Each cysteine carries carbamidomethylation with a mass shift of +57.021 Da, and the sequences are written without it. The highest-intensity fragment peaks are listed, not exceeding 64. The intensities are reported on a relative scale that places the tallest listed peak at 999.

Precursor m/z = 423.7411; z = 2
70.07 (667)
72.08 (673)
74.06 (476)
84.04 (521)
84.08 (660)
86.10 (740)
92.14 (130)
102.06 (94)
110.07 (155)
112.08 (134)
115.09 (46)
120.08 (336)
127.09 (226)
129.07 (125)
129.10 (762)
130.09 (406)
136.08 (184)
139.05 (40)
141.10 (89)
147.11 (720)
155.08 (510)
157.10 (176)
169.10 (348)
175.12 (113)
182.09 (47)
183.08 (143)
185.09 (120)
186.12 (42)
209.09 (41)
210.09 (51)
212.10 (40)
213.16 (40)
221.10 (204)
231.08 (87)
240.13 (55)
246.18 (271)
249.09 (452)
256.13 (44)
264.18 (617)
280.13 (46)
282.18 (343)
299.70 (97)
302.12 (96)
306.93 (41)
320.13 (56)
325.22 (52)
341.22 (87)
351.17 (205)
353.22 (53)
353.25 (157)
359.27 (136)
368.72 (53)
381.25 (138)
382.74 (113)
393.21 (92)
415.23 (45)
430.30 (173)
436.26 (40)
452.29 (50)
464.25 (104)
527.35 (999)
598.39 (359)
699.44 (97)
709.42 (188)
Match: M[Oxidation]TAPALVK
Assignment confidence: confident, 99%
Molecular formula: C37H67N9O11S
Explained intensity: 70%
Protein match: Large ribosomal subunit protein bL32 (rpmF, C7GEW8)
Location: 23-30
Species: Roseburia intestinalis
Measured neutral mass: 845.468 Da
Marked peaks:
y(1): 147.11
y(2): 246.18
y(3): 359.27
y(4): 430.30
y(5): 527.35
y(5)(2+): 264.18
y(6): 598.39
y(6)(2+): 299.70
y(7): 699.44
b(2): 249.09
b(3): 320.13
y(1)-18: 129.10
y(1)-17: 130.09
y(7)-18(2+): 341.22
b(2)-64: 185.09
b(2)-18: 231.08
b(3)-64: 256.13
b(3)-18: 302.12
a(2): 221.10
precursor-17(2+): 415.23
int AP-28: 141.10
int AP: 169.10
int LV: 213.16
int APA: 240.13
int PAL: 282.18
int APAL: 353.22
int PALV: 381.25
Imm-P: 70.07
Imm-V: 72.08
Imm-T: 74.06
Imm-K-17: 84.08
Imm-L/I: 86.10

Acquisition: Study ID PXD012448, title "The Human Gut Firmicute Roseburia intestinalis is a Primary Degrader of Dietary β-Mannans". Sample: Roseburia intestinalis L1-82. Recorded for this sample: strain: L1-82; genome: PRJNA30005; medium: YCFA with 0.5% acetylated galactoglucomannan; time: mid-exponential phase. The peptides result from digestion with trypsin. The instrument was Q Exactive, and the fragmentation method was HCD.